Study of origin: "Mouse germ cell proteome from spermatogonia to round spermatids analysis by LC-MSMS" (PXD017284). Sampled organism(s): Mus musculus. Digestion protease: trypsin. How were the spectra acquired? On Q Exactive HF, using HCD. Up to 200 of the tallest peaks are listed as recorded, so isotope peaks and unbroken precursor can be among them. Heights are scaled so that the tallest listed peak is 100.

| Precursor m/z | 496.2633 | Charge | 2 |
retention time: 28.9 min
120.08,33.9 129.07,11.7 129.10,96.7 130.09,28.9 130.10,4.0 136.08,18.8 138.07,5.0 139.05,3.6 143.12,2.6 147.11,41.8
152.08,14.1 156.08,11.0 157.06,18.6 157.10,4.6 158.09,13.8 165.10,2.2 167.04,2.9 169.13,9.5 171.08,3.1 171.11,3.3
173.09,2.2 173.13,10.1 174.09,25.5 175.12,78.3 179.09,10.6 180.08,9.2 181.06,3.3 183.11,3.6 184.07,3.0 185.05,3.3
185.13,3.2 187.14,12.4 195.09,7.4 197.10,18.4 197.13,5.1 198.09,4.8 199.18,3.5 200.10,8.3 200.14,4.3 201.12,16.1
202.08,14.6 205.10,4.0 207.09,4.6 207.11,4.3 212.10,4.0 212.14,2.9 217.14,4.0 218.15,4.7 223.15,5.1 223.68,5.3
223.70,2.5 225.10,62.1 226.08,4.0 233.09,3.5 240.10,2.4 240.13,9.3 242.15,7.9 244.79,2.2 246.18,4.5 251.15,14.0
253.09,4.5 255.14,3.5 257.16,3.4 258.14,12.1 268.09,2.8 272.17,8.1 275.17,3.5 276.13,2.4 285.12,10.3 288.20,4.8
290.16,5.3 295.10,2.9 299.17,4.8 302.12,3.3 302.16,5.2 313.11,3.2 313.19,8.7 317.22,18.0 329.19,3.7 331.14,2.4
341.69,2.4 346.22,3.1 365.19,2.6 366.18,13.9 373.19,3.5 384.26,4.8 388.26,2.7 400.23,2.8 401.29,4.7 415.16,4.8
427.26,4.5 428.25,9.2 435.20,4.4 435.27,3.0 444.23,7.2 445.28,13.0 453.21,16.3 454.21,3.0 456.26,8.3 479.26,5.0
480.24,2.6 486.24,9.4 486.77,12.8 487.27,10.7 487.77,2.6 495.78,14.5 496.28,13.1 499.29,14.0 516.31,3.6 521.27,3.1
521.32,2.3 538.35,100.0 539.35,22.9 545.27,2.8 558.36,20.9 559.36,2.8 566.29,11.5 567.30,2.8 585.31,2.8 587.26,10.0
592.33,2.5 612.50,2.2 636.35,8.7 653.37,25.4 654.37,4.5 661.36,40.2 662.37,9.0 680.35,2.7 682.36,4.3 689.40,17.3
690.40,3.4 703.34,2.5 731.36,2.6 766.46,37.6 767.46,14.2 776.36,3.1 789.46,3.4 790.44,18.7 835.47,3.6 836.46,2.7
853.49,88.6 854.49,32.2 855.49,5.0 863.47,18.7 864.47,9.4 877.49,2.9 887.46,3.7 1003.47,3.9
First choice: NSTMIQAVK
Confidence: very high, 99%
Mods: none; Chemical formula: C41H74N12O14S; Calculated monoisotopic mass: 990.5168 Da; Precursor error: -4.8 ppm; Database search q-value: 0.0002; Protein match: mRNA-decapping enzyme 1A (Dcp1a, Q91YD3); Position in protein: 357-365; Protein's organism: Mus musculus; Observed mass: 990.512 Da
Fragment matches: y1 = 147.11 | y2 = 246.18 | y3 = 317.22 | y4 = 445.28 | y5 = 558.36 | y6 = 689.40 | y7 = 790.44 | b2 = 202.08 | y1-H2O = 129.10 | y1-NH3 = 130.09 | y4-NH3 = 428.25 | b2-H2O = 184.07 | b2-NH3 = 185.05 | b3-H2O = 285.12 | a2 = 174.09 | y5 iso1 = 559.36 | y6 iso1 = 690.40
Likely interfering peptide: HSLDHLLR, 2+, precursor 495.77. Ions: y1 = 175.12 | b2 = 225.10 | y2 = 288.20 | y3 = 401.29 | b4 = 453.21 | y4 = 538.35 | y5 = 653.37 | b6 = 703.34 | y6 = 766.46 | y7 = 853.49